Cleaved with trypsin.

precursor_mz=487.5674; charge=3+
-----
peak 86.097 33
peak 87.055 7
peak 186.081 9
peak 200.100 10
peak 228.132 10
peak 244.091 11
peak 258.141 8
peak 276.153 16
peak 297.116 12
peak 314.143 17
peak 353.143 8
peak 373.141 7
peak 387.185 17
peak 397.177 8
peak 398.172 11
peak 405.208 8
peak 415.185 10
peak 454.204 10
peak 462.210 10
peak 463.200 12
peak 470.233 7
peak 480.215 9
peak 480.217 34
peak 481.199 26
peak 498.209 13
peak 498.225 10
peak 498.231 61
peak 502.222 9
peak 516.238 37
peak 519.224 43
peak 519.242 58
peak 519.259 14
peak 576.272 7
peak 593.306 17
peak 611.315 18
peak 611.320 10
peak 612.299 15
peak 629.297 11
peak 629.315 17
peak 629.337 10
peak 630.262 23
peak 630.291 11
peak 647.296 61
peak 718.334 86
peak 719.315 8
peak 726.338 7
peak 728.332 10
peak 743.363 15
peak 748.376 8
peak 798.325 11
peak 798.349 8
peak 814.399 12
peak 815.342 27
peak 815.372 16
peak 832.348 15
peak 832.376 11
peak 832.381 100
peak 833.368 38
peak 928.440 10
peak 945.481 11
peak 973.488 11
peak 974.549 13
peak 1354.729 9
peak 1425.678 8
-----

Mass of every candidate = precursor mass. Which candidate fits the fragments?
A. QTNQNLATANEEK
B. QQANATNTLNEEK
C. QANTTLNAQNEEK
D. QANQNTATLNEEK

C, QANTTLNAQNEEK.

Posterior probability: 99%
Ion assignments: y2 276.153, y4 519.242, y5 647.296, y6 718.334, y7 832.381, b2 200.100, b3 314.143, b4 415.185, b5 516.238, b6 629.315, b7 743.363, b8 814.399, y2-H2O 258.141, y3-H2O 387.185, y4-NH3 502.222, y5-H2O 629.297, y5-NH3 630.262, y7-NH3 815.342, y8-NH3 928.440, b3-NH3 297.116, b4-H2O 397.177, b4-NH3 398.172, b5-H2O 498.231, b6-H2O 611.315, b6-NH3 612.299, b7-NH3 726.338, int. LN 228.132, int. NE 244.091, immonium L/I 86.097, immonium N 87.055